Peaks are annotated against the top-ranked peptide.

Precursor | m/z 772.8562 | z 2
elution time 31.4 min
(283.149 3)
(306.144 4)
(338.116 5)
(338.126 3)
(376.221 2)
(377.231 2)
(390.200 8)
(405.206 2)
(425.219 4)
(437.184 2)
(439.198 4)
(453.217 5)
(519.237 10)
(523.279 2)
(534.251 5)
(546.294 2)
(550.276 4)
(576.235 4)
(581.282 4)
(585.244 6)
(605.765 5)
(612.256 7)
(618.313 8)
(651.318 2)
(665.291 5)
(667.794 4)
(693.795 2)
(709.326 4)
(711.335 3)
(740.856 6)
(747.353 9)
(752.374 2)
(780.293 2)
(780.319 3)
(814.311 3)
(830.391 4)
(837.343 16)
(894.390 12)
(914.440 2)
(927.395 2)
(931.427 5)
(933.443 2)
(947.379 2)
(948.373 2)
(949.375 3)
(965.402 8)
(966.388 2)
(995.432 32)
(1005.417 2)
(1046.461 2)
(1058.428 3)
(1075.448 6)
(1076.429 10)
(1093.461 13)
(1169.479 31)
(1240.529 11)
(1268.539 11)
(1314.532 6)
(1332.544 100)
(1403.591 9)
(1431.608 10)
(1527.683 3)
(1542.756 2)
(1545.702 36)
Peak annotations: 390.200 [y4]; 519.237 [y5]; 618.313 [y6]; 747.353 [y7]; 894.390 [y8]; 995.432 [y9]; 1169.479 [y10]; 585.244 [y10^2]; 1332.544 [y11]; 1431.608 [y12]; 376.221 [b3]; 550.276 [b4]; 651.318 [b5]; 927.395 [b7]; 830.391 [y8-CH4SO]; 576.235 [y10-H2O^2]; 1268.539 [y11-CH4SO]; 1314.532 [y11-H2O]; 740.856 [precursor-CH4SO^2]; 338.116 [internal-YC[Propionamide]]; 437.184 [internal-VYC[Propionamide]]
What it could be:
#1 IVYC[Propionamide]TM[Oxidation]EVEGGEK	0.99
PTMs: propionamide on C4 and oxidation on M6; Chemical formula: C65H105N15O24S2; Monoisotopic mass: 1543.6898 Da; Error: +5.2 ppm; Bonds covered: 9 of 12; Neutral mass: 1543.698 Da

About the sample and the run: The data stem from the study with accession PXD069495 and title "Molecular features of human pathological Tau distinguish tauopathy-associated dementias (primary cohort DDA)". The material is from Homo sapiens. The sample: material: cerebral cortex; clinical group: chronic traumatic encephalopathy; extract: sarkosyl-insoluble fraction. Digested with trypsin. Run on timsTOF Pro.